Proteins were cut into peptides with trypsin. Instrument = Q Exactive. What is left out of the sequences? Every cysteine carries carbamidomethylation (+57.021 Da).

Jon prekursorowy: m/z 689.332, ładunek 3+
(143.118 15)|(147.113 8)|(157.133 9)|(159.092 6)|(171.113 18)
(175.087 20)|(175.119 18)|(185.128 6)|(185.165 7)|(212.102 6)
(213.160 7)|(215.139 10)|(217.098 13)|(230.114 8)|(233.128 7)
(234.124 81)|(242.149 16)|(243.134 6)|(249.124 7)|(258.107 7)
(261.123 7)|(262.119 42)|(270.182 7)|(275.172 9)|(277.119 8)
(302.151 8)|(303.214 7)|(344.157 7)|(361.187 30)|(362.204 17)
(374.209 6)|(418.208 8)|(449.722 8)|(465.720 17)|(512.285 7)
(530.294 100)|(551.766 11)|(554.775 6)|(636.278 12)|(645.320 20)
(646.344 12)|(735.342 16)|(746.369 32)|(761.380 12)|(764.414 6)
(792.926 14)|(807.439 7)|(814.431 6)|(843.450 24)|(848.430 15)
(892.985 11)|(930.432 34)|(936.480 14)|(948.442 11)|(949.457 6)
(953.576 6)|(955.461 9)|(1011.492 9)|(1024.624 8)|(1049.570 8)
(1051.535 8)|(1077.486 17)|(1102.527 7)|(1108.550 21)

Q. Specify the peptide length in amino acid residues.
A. 20 residues long.

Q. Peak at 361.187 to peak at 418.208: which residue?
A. Gap of 57.021 observed, consistent with residue mass 57.021 for glycine (G).

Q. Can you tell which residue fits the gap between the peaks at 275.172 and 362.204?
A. A gap of 87.032 fits serine (S), residue mass 87.032.

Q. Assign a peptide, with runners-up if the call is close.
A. NFVGLATGTQEW(+15.99)TDPASGAK, 90%

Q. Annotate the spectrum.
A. int(GL-CO) (143.118), y(1) (147.113), int(LA-CO) (157.133), W immonium (159.092), int(GL) (171.113), int(LA) (185.128), int(TQ-H2O) (212.102), int(TQ) (230.114), a(2) (234.124), int(GLA) (242.149), int(QE) (258.107), b(2) (262.119), int(VGL) (270.182), y(3) (275.172), b(3)-NH3 (344.157), b(3) (361.187), y(4) (362.204), b(4) (418.208), y(9)-H2O^2+ (465.720), y(6)-H2O (512.285), y(6) (530.294), y(7) (645.320), y(8) (746.369), y(9)-H2O (930.432), y(9) (948.442), y(10) (1077.486)

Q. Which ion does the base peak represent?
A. Peak m/z 530.294 -> y(6): the last 6 residues (PASGAK), charge 1+.

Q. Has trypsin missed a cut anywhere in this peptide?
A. None.

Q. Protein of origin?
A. Peptidyl-prolyl cis-trans isomerase (fkpA, Q0RB00), residues 31 to 50.